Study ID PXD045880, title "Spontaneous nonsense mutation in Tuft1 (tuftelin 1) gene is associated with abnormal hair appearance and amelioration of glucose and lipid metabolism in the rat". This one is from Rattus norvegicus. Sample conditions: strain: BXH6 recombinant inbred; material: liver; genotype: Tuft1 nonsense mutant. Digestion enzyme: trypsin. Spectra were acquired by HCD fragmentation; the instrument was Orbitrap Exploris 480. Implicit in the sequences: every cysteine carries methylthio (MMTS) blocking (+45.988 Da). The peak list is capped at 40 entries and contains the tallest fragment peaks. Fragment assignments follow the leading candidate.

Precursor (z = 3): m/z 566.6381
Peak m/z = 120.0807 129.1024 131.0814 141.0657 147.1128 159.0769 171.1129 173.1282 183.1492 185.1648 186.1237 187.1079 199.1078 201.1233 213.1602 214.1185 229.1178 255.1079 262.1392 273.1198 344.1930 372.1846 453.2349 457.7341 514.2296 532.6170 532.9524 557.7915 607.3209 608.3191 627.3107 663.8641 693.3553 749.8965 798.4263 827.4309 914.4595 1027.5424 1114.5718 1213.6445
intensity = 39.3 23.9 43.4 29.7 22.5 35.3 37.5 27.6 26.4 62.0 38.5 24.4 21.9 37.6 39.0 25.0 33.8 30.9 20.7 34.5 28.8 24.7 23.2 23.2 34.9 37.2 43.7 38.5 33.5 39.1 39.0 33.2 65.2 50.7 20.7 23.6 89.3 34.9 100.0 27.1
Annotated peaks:
- 129.1024: y1-H2O
- 131.0814: a2
- 141.0657: b2-H2O
- 147.1128: y1
- 159.0769: b2
- 173.1282: internal SL-CO
- 185.1648: internal VI-CO
- 186.1237: internal NV-CO
- 187.1079: internal VS
- 201.1233: internal SL
- 213.1602: internal VI
- 214.1185: internal NV
- 255.1079: b3-H2O
- 262.1392: y2
- 273.1198: b3
- 344.1930: a4
- 372.1846: b4
- 457.7341: y8^2+
- 514.2296: y4
- 557.7915: y10^2+
- 607.3209: y11^2+
- 627.3107: y5
- 663.8641: y12^2+
- 827.4309: y7
- 914.4595: y8
- 1027.5424: y9
- 1114.5718: y10
- 1213.6445: y11
Suggested sequence: GTNVIVSLSSILHDDK
Chance of being right: 0.90
Mods: none
Calculated monoisotopic mass: 1696.8996 Da
Precursor error: -4.2 ppm
Backbone bonds with an ion: 12 of 15
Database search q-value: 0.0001
Protein: Cytochrome P450 2C11 (Cyp2c11, P08683)
Position in protein: 384-399
Protein's organism: Rattus norvegicus
Order not fixed by the main ion series: G1-T2, S10-I11, H13-D14